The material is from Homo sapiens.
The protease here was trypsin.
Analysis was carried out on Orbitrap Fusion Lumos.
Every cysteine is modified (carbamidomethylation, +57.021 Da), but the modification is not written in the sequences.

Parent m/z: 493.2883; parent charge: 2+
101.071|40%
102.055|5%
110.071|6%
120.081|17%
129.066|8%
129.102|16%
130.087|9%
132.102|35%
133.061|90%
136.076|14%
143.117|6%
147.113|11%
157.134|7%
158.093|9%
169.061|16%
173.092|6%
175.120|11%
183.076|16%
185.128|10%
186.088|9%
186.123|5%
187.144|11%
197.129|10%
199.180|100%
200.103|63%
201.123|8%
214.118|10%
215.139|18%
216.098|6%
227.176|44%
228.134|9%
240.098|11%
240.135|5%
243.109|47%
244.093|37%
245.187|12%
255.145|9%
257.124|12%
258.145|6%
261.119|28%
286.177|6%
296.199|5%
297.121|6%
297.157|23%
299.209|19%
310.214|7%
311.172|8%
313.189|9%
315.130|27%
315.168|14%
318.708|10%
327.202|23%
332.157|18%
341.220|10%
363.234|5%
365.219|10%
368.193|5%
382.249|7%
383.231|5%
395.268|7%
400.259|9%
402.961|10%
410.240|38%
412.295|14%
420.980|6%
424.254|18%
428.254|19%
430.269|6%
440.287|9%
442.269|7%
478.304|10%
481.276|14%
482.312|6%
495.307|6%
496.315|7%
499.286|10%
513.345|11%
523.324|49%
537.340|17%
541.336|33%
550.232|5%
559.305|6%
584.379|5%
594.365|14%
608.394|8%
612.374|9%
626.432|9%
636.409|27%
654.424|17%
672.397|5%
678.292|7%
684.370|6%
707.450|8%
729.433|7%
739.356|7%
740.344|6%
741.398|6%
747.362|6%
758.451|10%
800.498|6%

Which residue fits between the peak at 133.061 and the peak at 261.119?
That is a gap of 128.058, so it matches glutamine (Q) (residue mass 128.059).

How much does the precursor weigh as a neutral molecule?
984.562 Da, calculated as (m/z − 1.00728) × 2.

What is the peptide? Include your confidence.
* LLGGVTIAQGG (prob. 0.99)

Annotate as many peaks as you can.
a2 199.180
y2 133.061
b6-H2O 523.324
y3-H2O 243.109
b2 227.176
Imm-Q 101.071
y3-NH3 244.093
b6 541.336
y3 261.119
b7-H2O 636.409
y4-NH3 315.130
int. LGGV 327.202
y4 332.157
b7 654.424
int. GGVT 315.168
a5 412.295
int. AQG 257.124
int. GGV 214.118
b4 341.220
b5 440.287
int. LGG 228.134
int. IAQ 313.189
b8-H2O 707.450
y8-H2O 684.370
int. TIA 286.177
int. GVT 258.145
int. GVT-H2O 240.135

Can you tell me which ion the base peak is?
m/z 199.180 = a2; the first 2 residues (LL), charge 1+, minus CO.